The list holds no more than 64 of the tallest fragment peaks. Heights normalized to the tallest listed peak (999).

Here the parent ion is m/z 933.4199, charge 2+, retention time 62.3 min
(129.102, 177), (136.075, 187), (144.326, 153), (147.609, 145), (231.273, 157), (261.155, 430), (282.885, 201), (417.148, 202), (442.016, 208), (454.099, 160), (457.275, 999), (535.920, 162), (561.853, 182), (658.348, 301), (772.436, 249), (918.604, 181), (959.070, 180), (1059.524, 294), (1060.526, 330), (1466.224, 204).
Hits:
1. EDNGEYVC(cam)QLSNPVNK [90%]
Modified residues: carbamidomethylation on C8
Elemental formula: C77H120N22O30S
Share of listed intensity explained: 53%
Cleavages seen: 4 of 15
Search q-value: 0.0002
Residues whose order the peaks leave open: E1-V7, C8-L10, S11-N12, P13-V14, N15-K16
Fragment matches:
(129.102, 177) <y1-H2O>, (136.075, 187) <Y immonium>, (144.326, 153) <?>, (147.609, 145) <?>, (231.273, 157) <?>, (261.155, 430) <y2>, (282.885, 201) <?>, (417.148, 202) <?>, (442.016, 208) <?>, (454.099, 160) <?>, (457.275, 999) <y4>, (535.920, 162) <?>, (561.853, 182) <?>, (658.348, 301) <y6>, (772.436, 249) <?>, (918.604, 181) <?>, (959.070, 180) <?>, (1059.524, 294) <y9>, (1060.526, 330) <y9 isotope>, (1466.224, 204) <?>.

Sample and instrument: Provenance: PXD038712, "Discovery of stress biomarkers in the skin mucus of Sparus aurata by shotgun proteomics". Source species: Sparus aurata. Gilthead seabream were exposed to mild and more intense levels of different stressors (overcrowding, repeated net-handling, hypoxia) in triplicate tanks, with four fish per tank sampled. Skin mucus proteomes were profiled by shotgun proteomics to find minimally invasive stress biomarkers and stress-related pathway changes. Recorded for this sample: material: skin mucus; treatment: hypoxia. Proteins were digested with trypsin. Data were collected on Q Exactive.